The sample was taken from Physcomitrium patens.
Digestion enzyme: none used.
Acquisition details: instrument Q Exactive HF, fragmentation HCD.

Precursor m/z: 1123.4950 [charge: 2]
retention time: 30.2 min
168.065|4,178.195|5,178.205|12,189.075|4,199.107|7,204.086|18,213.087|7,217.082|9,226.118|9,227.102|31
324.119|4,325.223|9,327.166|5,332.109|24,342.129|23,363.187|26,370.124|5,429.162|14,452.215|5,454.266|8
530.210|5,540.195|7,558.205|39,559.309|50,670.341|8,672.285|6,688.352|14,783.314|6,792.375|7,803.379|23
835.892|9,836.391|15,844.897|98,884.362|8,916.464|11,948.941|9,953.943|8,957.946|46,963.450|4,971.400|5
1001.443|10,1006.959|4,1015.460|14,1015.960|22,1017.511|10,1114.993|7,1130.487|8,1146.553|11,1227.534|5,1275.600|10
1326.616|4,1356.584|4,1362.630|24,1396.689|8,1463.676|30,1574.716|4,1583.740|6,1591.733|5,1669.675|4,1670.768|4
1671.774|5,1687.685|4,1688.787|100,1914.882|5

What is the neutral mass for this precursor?
Evaluating 2 × (m/z − 1.00728) gives 2244.975 Da.

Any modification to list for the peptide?
Negative.

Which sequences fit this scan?
- SEDPEPQTSEETIDEPVKES	high

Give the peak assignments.
| m/z | ion |
|---|---|
| 199.107 | int. PE-CO |
| 213.087 | int. DP |
| 217.082 | b2 |
| 226.118 | int. PQ |
| 227.102 | int. PE |
| 324.119 | int. EDP-H2O |
| 325.223 | int. PVK |
| 327.166 | int. PQT |
| 332.109 | b3 |
| 342.129 | int. EDP |
| 363.187 | y3 |
| 429.162 | b4 |
| 452.215 | int. PEPQ |
| 454.266 | int. EPVK |
| 530.210 | a5 |
| 540.195 | b5-H2O |
| 558.205 | b5 |
| 559.309 | y5 |
| 670.341 | y6-H2O |
| 672.285 | int. PQTSEE |
| 688.352 | y6 |
| 783.314 | b7 |
| 803.379 | y7 |
| 835.892 | y15-H2O(2+) |
| 836.391 | y15-NH3(2+) |
| 844.897 | y15(2+) |
| 884.362 | b8 |
| 916.464 | y8 |
| 948.941 | y17-H2O(2+) |
| 957.946 | y17(2+) |
| 971.400 | b9 |
| 1015.460 | y18(2+) |
| 1015.960 | y18(2+) M+1 |
| 1017.511 | y9 |
| 1114.993 | precursor-NH3(2+) |
| 1146.553 | y10 |
| 1275.600 | y11 |
| 1362.630 | y12 |
| 1463.676 | y13 |
| 1574.716 | y14-NH3 |
| 1591.733 | y14 |
| 1669.675 | b15-H2O |
| 1670.768 | y15-H2O |
| 1671.774 | y15-NH3 |
| 1687.685 | b15 |
| 1688.787 | y15 |
| 1914.882 | y17 |

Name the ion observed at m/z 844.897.
m/z 844.897 is due to y15(2+), that is, the last 15 residues (PQTSEETIDEPVKES), charge 2+.

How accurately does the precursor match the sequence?
The mass error is -0.1 ppm, as the calculated m/z is 1123.4952.